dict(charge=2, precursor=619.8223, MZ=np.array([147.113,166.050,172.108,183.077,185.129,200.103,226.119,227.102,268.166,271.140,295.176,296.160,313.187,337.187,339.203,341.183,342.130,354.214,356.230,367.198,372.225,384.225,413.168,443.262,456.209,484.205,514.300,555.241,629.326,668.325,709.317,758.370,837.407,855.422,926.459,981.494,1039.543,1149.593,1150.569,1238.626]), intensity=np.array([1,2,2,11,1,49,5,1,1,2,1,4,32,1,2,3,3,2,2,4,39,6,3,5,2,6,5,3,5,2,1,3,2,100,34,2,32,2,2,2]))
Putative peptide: AQLAPEDAAPQK
Match confidence: almost certain
Molecular formula: C53H87N15O19
Error: -0.2 ppm
Backbone bonds with an ion: 9 of 11
Protein match: histidine--tRNA ligase (LOC113508450, A0A7E5X2A1)
Protein positions: 134-145
Taxon: Trichoplusia ni
Measured neutral mass: 1237.630 Da
Stretches of unproven order: A1-Q2, P10-Q11
Peak assignments: y1 at 147.113, a2 at 172.108, b2-NH3 at 183.077, internal LA at 185.129, b2 at 200.103, internal PQ at 226.119, internal PE at 227.102, b3-H2O at 295.176, b3-NH3 at 296.160, b3 at 313.187, internal PED at 342.130, y3-H2O at 354.214, a4 at 356.230, b4-NH3 at 367.198, y3 at 372.225, b4 at 384.225, internal APED at 413.168, y4 at 443.262, internal PEDAA at 484.205, y5 at 514.300, y6 at 629.326, y7 at 758.370, y8-H2O at 837.407, y8 at 855.422, y9 at 926.459, y10 at 1039.543, y11-H2O at 1149.593, y11-NH3 at 1150.569

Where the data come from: Organisms in this study: Spodoptera frugiperda and Trichoplusia ni. The sample: strain: High Five; material: cells; extract: tryptic peptides, high pH reversed-phase prefractionated; method: MaxQuant Andromeda peak list, HCD FTMS. Cleaved with trypsin. Note that fragments of known charge are reported as if singly charged.